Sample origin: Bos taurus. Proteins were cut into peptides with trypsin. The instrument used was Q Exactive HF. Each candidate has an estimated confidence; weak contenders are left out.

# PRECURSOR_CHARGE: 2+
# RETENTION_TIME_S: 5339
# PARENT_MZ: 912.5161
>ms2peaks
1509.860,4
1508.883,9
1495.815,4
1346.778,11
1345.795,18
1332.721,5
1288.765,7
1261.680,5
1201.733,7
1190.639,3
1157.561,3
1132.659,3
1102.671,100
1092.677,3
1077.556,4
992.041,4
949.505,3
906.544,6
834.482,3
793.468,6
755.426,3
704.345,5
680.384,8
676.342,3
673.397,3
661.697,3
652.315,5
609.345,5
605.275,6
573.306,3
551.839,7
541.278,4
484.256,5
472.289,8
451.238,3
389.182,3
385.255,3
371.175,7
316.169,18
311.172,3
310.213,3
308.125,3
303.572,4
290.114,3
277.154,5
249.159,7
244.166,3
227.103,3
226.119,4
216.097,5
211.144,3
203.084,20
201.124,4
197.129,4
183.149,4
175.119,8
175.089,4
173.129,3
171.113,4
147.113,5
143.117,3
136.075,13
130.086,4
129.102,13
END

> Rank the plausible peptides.
MALYGSVPVLLAHSPLR (high, 99%)

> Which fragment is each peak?
immonium Y 136.075
a2 175.089
y1 175.119
internal-PL-CO 183.149
internal-VP 197.129
b2 203.084
internal-PL 211.144
internal-LY-CO 249.159
internal-LY 277.154
internal-YGS-H2O 290.114
internal-YGS 308.125
internal-PVL 310.213
b3 316.169
y3 385.255
y4 472.289
y10^2 551.839
b6-H2O 605.275
y5 609.345
y13^2 673.397
y6 680.384
b7-H2O 704.345
y7 793.468
y8 906.544
y10 1102.671
y11 1201.733
y12 1288.765
y13 1345.795

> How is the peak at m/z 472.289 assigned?
At m/z 472.289: y4, corresponding to the last 4 residues (SPLR), charge 1+.